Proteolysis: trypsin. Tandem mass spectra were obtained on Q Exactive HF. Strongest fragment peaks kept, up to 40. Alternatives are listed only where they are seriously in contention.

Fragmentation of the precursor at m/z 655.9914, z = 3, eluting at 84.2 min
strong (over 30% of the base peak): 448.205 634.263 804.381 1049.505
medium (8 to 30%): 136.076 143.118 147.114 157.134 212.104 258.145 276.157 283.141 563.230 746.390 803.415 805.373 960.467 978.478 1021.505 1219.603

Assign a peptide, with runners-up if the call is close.
1) FEDRVVMTALGLADGDEK: very high

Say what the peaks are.
147.114 y1, 276.157 y2, 448.205 y4, 563.230 y5, 634.263 y6, 804.381 y8, 746.390 b6, 978.478 b8, 1049.505 b9, 1219.603 b11, 258.145 y2-H2O, 960.467 b8-H2O